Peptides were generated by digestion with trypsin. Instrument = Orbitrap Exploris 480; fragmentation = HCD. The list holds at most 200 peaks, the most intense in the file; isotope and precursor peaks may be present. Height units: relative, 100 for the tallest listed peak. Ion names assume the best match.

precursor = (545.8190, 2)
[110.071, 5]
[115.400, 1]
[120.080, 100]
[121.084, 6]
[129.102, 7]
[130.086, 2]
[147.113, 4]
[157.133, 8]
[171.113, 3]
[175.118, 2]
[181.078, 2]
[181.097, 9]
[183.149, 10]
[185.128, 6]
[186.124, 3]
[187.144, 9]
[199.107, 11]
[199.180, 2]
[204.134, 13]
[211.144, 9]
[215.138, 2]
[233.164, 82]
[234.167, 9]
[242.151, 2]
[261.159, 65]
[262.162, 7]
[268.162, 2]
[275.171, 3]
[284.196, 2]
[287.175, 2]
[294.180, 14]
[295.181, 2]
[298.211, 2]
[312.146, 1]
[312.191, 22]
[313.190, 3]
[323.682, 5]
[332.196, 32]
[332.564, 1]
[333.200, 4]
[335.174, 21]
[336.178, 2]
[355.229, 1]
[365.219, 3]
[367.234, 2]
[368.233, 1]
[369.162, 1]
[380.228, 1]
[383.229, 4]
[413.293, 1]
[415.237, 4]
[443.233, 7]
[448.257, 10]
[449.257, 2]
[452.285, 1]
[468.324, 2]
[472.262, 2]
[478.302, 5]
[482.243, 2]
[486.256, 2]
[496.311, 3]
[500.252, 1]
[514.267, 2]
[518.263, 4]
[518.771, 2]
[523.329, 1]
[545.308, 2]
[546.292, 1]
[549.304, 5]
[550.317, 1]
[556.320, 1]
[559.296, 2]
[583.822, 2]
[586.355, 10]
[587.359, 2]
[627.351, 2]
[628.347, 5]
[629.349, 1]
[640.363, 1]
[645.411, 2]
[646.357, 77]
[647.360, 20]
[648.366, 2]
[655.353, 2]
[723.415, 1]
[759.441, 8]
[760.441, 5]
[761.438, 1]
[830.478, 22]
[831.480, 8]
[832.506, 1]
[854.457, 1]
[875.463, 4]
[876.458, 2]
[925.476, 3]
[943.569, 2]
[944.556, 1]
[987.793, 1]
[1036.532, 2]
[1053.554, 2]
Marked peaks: 120.080: imm(F); 121.084: imm(F) M+1; 129.102: y1-H2O; 130.086: y1-NH3; 147.113: y1; 157.133: int LA-CO; 171.113: int PT-CO; 181.097: int PT-H2O; 183.149: int IP-CO; 185.128: int LA; 186.124: y2-H2O; 187.144: int TI-CO; 199.107: int PT; 204.134: y2; 211.144: int IP; 215.138: int TI; 233.164: a2; 234.167: a2 M+1; 261.159: b2; 262.162: b2 M+1; 294.180: int IPT-H2O; 295.181: int IPT-H2O M+1; 298.211: int LAI; 312.191: int IPT; 323.682: y6(2+); 332.196: b3; 333.200: b3 M+1; 335.174: y3; 336.178: y3 M+1; 380.228: y7(2+); 383.229: int AIPT; 443.233: int PTIM; 448.257: y4; 449.257: y4 M+1; 500.252: int PTIMG; 549.304: y5; 628.347: y6-H2O; 629.349: y6-H2O M+1; 646.357: y6; 647.360: y6 M+1; 648.366: y6 M+2; 759.441: y7; 760.441: y7 M+1; 761.438: y7 M+2; 830.478: y8; 831.480: y8 M+1; 943.569: y9
Ranked matches:
1. FLAIPTIMGK (near certain, 99%)
Mods: none; Molecular formula: C52H87N11O12S; Calculated mass: 1089.6256 Da; Explained intensity: 85%; Backbone bonds with an ion: 9 of 9; Measured neutral mass: 1089.623 Da; Residues whose order the peaks leave open: none
Looks chimeric with: LFPLIQAMHPTLAGK (3+), giving 275.171: y3; 586.355: y6; 723.415: y7; 854.457: y8; 1053.554: y10